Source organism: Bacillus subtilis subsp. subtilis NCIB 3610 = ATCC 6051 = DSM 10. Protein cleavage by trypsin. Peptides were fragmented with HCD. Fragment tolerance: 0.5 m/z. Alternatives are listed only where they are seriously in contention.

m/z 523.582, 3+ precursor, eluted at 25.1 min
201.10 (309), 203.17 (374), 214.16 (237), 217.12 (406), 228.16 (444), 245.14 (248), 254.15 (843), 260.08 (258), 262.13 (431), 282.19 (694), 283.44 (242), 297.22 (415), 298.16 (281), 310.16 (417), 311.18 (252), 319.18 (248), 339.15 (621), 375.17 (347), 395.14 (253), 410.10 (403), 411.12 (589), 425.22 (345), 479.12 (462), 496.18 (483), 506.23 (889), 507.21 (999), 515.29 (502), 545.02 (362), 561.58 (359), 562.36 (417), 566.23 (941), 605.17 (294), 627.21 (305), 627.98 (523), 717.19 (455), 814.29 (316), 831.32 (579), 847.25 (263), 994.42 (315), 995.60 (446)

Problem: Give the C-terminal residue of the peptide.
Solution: Lysine (K)

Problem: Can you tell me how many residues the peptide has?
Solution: 14 residues long.

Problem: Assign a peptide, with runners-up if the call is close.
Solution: SDIMKGEEISC[Carbamidomethyl]TAK, probability 0.99

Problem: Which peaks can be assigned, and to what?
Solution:
203.17 b2
283.44 y5^2
319.18 y3
375.17 y10^3
479.12 y4
561.58 y10^2
566.23 y5
627.21 y11^2
994.42 y9